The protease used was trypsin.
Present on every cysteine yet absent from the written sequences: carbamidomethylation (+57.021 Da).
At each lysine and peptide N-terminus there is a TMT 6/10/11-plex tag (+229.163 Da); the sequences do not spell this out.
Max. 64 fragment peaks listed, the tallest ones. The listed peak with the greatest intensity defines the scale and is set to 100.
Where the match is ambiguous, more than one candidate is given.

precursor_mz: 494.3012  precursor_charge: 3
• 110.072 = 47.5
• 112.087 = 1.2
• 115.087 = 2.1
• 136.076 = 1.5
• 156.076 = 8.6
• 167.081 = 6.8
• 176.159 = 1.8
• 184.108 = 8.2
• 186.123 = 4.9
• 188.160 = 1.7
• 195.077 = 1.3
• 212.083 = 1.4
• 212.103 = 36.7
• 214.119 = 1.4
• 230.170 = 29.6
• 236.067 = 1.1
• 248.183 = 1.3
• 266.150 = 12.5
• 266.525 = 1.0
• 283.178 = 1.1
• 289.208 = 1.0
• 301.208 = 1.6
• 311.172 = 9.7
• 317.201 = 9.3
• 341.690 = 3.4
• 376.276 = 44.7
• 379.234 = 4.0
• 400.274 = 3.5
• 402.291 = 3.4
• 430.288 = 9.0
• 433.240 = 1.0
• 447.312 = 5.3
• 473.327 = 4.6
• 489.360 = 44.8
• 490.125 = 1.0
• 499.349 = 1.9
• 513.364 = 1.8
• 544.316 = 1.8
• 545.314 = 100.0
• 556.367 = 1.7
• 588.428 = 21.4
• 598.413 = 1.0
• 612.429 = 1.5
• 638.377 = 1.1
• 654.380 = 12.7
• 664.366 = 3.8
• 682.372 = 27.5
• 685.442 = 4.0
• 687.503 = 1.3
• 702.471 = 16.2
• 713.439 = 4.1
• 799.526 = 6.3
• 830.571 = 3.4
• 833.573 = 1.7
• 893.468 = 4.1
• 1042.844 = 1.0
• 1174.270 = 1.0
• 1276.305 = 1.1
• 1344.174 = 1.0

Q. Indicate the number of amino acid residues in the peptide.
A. The peptide has 9 residues.

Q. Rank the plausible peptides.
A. {"SLDHPNVLK": "almost certain"}

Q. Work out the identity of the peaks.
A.
ion	m/z
b_3	545.314
imm H	110.072
y_2	489.360
y_1	376.276
internal-PN	212.103
cleaved tag	230.170
b_4	682.372
y_3	588.428
y_4	702.471
a_4	654.380
internal-PNV	311.172
b_1	317.201
b_2	430.288
internal-PN-CO	184.108
y_5	799.526
internal-NV-CO	186.123
b_6	893.468
y_4-NH3	685.442
b_4-H2O	664.366
b_4++	341.690
a_2	402.291
internal-NV	214.119
a_1	289.208

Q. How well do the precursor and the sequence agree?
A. The calculated m/z comes out at 494.3011, for an error of +0.2 ppm.

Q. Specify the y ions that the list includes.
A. y1, y2, y3, y4 and y5.

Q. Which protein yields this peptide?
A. LIM domain kinase 2 (LIMK2, P53671), residues 382 to 390.

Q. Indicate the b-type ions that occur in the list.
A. b1, b2, b3, b4 and b6.